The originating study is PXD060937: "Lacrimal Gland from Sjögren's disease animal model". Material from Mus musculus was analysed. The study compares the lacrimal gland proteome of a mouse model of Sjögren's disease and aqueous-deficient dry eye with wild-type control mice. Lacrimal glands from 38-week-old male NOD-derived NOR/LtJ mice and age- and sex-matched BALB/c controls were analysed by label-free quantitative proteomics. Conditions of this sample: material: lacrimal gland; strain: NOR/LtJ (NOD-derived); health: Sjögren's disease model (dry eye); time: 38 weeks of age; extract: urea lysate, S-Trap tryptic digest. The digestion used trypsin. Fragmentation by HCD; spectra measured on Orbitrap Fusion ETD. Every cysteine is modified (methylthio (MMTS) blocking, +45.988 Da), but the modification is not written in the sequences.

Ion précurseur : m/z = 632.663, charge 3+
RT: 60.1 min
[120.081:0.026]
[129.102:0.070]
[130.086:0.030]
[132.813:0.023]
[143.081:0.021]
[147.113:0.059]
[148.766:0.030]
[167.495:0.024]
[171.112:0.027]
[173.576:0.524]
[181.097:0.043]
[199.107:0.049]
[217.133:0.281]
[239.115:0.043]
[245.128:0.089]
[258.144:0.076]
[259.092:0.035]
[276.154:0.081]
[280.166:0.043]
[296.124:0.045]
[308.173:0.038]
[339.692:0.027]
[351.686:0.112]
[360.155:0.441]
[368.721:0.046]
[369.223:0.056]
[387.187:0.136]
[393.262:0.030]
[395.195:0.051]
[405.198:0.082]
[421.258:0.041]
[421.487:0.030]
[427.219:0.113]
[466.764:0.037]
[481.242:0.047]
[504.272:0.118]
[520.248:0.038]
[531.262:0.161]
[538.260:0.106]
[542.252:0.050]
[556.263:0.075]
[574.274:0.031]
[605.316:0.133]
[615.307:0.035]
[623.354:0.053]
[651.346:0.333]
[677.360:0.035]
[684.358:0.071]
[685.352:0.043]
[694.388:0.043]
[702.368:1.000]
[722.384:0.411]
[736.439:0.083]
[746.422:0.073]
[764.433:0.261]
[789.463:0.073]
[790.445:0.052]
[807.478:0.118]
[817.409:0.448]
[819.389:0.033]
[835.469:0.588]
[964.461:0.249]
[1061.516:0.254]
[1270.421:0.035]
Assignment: IGLHTELAPFDPTVEEK
P(correct): 0.99
Modifications: none | Elemental formula: C86H134N20O28 | Explained intensity: 70% | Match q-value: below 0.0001 | Protein match: Secretoglobin family 2B member 2 (Scgb2b2, Q6UGQ3) | Residues: 40-56 | Neutral mass: 1894.967 Da
Peaks accounted for:
mz,ion
147.11,y1+
276.15,y2+
405.20,y3+
504.27,y4+
605.32,y5+
702.37,y6+
351.69,y6++
964.46,y8+
1061.52,y9+
531.26,y9++
171.11,b2+
421.26,b4+
651.35,b6+
764.43,b7+
835.47,b8+
466.76,b9++
129.10,y1-H2O+
130.09,y1-NH3+
258.14,y2-H2O+
387.19,y3-H2O+
684.36,y6-H2O+
746.42,b7-H2O+
393.26,a4+
623.35,a6+
736.44,a7+
807.48,a8+
181.10,int(PT-H2O)
199.11,int(PT)
217.13,int(PF-CO)
239.12,int(HT)
245.13,int(PF)
259.09,int(EE)
308.17,int(GLH)
360.16,int(PFD)
427.22,int(PTVE)
481.24,int(LHTE)
556.26,int(PTVEE)
120.08,immonium F